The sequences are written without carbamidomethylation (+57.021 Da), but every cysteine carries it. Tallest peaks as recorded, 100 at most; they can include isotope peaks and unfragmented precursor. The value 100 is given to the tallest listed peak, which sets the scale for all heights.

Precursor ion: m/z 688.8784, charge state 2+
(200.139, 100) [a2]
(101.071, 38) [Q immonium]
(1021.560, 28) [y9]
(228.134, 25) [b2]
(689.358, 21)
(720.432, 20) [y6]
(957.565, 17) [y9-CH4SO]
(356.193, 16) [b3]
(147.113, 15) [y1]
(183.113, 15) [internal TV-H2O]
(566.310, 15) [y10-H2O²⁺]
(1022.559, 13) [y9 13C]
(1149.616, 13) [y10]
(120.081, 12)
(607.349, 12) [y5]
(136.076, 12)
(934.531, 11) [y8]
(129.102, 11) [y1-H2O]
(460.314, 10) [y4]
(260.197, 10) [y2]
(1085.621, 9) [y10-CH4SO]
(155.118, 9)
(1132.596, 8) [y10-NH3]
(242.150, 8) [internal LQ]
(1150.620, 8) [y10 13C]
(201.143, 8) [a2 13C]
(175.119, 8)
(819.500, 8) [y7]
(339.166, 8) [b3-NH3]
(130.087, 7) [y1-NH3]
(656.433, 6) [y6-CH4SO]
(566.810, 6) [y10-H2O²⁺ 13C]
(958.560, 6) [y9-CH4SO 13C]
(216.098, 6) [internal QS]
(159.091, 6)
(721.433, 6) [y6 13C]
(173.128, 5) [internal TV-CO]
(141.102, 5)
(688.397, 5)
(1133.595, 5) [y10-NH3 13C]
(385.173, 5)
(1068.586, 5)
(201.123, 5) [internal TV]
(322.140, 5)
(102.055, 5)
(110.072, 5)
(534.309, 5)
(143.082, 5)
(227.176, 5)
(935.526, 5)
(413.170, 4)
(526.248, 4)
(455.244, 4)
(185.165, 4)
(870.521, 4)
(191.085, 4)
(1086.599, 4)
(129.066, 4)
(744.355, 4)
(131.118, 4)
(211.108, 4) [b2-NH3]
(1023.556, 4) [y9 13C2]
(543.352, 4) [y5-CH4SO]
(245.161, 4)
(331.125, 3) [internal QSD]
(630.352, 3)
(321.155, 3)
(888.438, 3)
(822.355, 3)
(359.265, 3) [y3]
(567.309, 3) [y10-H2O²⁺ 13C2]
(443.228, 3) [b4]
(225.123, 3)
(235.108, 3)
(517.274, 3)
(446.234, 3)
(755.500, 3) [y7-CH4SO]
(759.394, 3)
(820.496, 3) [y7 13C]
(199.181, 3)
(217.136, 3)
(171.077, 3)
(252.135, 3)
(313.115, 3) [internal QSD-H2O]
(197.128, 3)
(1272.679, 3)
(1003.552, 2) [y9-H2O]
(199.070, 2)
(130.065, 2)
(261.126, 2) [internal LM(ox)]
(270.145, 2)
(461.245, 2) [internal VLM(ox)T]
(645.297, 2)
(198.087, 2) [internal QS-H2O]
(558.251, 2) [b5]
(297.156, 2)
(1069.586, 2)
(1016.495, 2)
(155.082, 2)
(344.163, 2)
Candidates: {"NLQSDVLM(ox)TVIK": 0.99}
PTMs: oxidation on M8
Molecular formula: C59H105N15O20S
Intensity explained: 70%
Bonds covered: 10 of 11
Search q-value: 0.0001
Species: Mus musculus

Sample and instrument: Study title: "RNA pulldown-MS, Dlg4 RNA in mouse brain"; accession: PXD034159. The sample comes from Mus musculus. The sample: material: brain lysate; extract: RNA pulldown eluate (biotin elution). Proteins were digested with trypsin. Instrument | Q Exactive HF.